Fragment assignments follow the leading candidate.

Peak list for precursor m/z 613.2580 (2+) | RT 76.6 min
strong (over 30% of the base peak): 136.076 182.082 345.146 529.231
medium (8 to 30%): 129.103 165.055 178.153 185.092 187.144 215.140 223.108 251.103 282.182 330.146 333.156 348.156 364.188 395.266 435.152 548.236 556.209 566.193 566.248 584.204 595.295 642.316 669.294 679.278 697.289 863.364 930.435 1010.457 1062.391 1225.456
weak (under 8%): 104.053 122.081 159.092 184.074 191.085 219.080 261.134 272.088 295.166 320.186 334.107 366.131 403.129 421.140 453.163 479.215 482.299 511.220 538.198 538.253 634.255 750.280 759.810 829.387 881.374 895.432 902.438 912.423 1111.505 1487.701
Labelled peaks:
182.082 → y1
345.146 → y2
529.231 → y4
642.316 → y5
219.080 → b2
334.107 → b3
421.140 → b4
584.204 → b5
697.289 → b6
881.374 → b8
511.220 → y4-H2O
403.129 → b4-H2O
566.193 → b5-H2O
679.278 → b6-H2O
863.364 → b8-H2O
191.085 → a2
556.209 → a5
669.294 → a6
185.092 → internal PS
223.108 → internal SY-CO
251.103 → internal SY
330.146 → internal PSY-H2O
348.156 → internal PSY
364.188 → internal SYL
366.131 → internal DSY
453.163 → internal SDSY
479.215 → internal DSYL
104.053 → imm(M)
136.076 → imm(Y)
ID: MSDSYLPSYY, near certain
Modifications: none | Error: +0.5 ppm | Matched intensity: 65% | Bonds covered: 7 of 9 | Neutral mass: 1224.501 Da | Order not fixed by the main ion series: M1-S2, P7-S8

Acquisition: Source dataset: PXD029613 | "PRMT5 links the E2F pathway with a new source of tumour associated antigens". Organism of origin: Homo sapiens. Immunopeptidomics of HLA class I peptides from HCT116 colon cancer cells treated with the PRMT5 inhibitor T1-44 or DMSO vehicle. The aim is to find retained-intron-derived peptides presented on MHC class I after PRMT5 inhibition. Conditions of this sample: strain: HCT116; material: colon cancer cells. Which protease was used? None; the peptides were measured undigested. The peptides were measured on Orbitrap Fusion Lumos.